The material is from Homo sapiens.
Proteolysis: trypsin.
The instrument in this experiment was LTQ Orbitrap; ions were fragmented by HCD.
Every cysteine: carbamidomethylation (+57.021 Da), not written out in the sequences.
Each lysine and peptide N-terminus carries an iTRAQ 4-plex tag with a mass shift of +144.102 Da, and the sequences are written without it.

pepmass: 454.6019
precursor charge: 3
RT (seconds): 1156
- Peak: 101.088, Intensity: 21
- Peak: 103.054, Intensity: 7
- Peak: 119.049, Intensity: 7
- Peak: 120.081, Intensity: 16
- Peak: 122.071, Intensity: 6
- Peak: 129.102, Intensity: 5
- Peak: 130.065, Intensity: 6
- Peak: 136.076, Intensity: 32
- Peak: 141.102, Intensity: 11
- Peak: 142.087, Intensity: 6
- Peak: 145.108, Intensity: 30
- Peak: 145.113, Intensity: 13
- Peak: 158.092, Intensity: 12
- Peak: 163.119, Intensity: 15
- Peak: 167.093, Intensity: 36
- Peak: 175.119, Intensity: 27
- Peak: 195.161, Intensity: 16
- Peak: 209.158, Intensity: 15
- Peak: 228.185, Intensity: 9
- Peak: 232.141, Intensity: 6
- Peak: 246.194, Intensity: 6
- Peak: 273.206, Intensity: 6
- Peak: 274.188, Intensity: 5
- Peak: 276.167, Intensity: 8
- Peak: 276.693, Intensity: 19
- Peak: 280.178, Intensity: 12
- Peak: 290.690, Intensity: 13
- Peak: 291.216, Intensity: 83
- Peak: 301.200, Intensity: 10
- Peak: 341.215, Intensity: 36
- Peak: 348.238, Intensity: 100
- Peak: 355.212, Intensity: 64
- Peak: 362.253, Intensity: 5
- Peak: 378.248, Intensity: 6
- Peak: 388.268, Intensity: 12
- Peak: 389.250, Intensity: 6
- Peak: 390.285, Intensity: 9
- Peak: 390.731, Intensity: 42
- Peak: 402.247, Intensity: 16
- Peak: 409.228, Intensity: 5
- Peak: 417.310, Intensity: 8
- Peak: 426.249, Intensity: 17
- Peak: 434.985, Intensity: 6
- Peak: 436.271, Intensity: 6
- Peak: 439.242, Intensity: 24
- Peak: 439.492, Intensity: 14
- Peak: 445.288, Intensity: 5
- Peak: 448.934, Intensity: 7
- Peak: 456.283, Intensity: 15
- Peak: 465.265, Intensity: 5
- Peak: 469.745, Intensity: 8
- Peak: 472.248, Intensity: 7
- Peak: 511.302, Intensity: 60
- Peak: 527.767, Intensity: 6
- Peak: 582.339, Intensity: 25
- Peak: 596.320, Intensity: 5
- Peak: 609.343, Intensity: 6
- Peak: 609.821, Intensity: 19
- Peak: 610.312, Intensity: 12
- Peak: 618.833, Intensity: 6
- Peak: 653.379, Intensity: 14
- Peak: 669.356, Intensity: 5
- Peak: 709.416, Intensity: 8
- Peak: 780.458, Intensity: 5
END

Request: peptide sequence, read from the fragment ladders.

Since the precursor at m/z 454.6019 has charge 3+, its neutral mass is 1360.784 Da.

The y ions, taken from the C-terminus, build up from water plus a proton (19.018):
y1 291.216: +272.198 = K(+144.10)
y2 348.238: +57.022 = G
y3 511.302: +163.064 = Y
y4 582.339: +71.037 = A
y5 653.379: +71.040 = A
Difference between MH+ and the last y ion: 708.41 = a gap, left open

The b ions, taken from the N-terminus, build up from a proton (1.007):
b1 417.310: +416.303 = K(+144.10) with the terminal +144.10
b3 709.416: +292.106 = possibly E + Y
b4 780.458: +71.042 = A

Reading, N- to C-terminus: K{292.106}AAYGK (unresolved stretches are given as masses).

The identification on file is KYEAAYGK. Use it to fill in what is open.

YE weighs 292.106, for the gap of 292.106.
Whole peptide: calculated 1360.772 Da, measured 1360.784.

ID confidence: probable
Peaks accounted for: imm. Y (136.076); b1²⁺ (209.158); y1-H2O (273.206); y1-NH3 (274.188); b2²⁺ (290.690); y1 (291.216); y2 (348.238); b3²⁺ (355.212); b4²⁺ (390.731); b1 (417.310); b5²⁺ (426.249); y3 (511.302); y4 (582.339); y5 (653.379); b3 (709.416); b4 (780.458)